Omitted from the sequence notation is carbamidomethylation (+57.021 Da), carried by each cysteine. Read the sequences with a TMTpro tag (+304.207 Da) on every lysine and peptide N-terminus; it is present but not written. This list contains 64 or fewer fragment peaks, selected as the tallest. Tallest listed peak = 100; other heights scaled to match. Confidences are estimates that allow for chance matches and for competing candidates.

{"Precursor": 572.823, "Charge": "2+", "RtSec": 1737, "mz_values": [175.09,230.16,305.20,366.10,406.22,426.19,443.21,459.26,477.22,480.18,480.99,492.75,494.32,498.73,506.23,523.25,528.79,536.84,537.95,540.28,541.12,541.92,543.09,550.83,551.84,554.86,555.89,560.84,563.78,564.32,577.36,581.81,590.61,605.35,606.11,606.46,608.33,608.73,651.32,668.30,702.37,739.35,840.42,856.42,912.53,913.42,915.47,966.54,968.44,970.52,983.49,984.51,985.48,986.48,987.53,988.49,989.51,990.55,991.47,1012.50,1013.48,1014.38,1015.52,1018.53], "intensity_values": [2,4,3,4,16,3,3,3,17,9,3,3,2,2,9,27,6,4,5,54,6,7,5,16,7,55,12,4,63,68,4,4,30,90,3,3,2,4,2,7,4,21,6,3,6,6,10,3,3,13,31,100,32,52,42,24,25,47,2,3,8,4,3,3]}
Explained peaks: 605.35 is b3; 563.78 is p-H2O++; 540.28 is y5; 523.25 is y5-NH3; 739.35 is y7; 477.22 is b2; 406.22 is b1; 970.52 is b7; 668.30 is y6; 541.12 is y5 13C; 577.36 is a3; 702.37 is b4; 443.21 is y4; 426.19 is y4-NH3; 856.42 is b6; 459.26 is b2-H2O; 175.09 is y1; 651.32 is y6-NH3
Proposed sequence: TAQPPGNR (confidence 99%)
Elemental formula: C42[13C]7H82N14[15N]2O15; Monoisotopic mass: 1143.6321 Da; Cleavages seen: 6 of 7; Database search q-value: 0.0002; Precursor neutral mass: 1143.631 Da; Residues whose order the peaks leave open: P5-G6

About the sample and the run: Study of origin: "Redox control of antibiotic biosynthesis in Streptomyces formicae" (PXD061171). Sample: Streptomyces formicae. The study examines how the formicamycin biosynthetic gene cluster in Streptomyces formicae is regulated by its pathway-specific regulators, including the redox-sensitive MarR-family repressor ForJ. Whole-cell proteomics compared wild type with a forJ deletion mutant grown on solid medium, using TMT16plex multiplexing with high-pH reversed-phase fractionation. The peptides come from proteins digested with trypsin. Spectra were acquired by CID fragmentation; the instrument was Orbitrap Eclipse. Fragment masses are of low resolution, good to about 0.5 m/z.